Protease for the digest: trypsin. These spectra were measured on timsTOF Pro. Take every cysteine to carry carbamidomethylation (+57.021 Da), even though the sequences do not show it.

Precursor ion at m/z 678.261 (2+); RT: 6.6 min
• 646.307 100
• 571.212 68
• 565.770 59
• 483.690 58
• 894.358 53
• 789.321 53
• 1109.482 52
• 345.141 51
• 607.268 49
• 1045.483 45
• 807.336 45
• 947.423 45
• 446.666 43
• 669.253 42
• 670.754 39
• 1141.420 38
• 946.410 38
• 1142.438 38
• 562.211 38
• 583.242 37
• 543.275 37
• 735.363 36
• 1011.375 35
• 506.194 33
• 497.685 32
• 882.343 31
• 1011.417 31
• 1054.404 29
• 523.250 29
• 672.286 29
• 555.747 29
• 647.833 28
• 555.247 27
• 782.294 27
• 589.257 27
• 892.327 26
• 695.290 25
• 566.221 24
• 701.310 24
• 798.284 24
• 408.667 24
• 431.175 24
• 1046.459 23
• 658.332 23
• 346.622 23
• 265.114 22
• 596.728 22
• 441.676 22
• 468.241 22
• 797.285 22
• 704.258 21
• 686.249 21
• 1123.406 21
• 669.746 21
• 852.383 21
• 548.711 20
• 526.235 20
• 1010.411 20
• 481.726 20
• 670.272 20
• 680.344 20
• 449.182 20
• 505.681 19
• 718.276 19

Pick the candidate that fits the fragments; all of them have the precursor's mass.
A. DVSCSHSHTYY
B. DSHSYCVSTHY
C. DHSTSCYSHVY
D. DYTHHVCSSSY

(A)
Matched b and y ion counts: 10 for A, 0 for B, 0 for C and 0 for D.

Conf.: 99%
Peak labels:
m/z 571.212: y9(2+)
m/z 894.358: y7
m/z 789.321: y6-H2O
m/z 345.141: y2
m/z 807.336: y6
m/z 446.666: b8-H2O(2+)
m/z 669.253: prec-H2O(2+)
m/z 1141.420: y9
m/z 562.211: y9-H2O(2+)
m/z 583.242: y4
m/z 1011.375: b9
m/z 506.194: b9(2+)
m/z 1054.404: y8
m/z 892.327: b8-H2O
m/z 686.249: b6
m/z 1123.406: y9-H2O
m/z 669.746: prec-NH3(2+)
m/z 670.272: y5
m/z 449.182: internal SHSH